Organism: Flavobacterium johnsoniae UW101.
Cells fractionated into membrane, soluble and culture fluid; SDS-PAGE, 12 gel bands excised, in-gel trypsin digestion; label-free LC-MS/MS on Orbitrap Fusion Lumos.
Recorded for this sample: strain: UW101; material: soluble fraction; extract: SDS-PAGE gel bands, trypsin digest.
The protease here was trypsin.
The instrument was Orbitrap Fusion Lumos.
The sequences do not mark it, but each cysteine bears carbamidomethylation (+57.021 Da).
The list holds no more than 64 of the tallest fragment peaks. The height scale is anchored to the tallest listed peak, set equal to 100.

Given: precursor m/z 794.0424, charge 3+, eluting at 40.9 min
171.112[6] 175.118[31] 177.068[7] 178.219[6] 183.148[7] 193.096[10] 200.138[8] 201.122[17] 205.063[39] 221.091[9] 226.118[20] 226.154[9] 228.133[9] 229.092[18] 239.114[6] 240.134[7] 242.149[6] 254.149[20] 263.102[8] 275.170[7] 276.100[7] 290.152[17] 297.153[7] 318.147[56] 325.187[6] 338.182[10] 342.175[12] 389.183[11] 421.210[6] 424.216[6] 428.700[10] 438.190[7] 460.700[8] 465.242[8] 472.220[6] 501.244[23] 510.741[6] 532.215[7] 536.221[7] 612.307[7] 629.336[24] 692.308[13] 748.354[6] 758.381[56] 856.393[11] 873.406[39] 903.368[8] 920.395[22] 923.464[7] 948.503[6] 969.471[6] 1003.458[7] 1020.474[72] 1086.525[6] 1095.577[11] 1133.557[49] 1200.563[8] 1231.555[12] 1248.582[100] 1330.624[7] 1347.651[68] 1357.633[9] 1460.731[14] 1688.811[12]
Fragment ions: 175.118: y1 | 338.182: y2 | 501.244: y3 | 629.336: y4 | 758.381: y5 | 873.406: y6 | 1020.474: y7 | 510.741: y7(2+) | 1133.557: y8 | 1248.582: y9 | 1347.651: y10 | 1460.731: y11 | 1688.811: y13 | 205.063: b2 | 318.147: b3 | 389.183: b4 | 536.221: b5 | 692.308: b7 | 920.395: b9 | 612.307: y4-17 | 1231.555: y9-17 | 1330.624: y10-17 | 254.149: b3-64 | 325.187: b4-64 | 472.220: b5-64 | 856.393: b9-64 | 903.368: b9-17 | 177.068: a2 | 290.152: a3 | 171.112: internal-GL | 200.138: internal-NL-28 | 228.133: internal-NL | 229.092: internal-NN | 242.149: internal-GLA | 263.102: internal-FD | 276.100: internal-AM[Oxidation]G | 342.175: internal-NNL
Best candidate: M[Oxidation]GLAM[Oxidation]GVNNLVDIFDEKYYR
ID confidence: confident, 99%
Molecular formula: C105H162N26O33S2
Calculated monoisotopic mass: 2379.1239 Da
Error: -7.8 ppm
Explained intensity: 79%
Taxon: Flavobacterium johnsoniae
Measured neutral mass: 2379.105 Da
Order taken from the database: M1-G2, G6-V7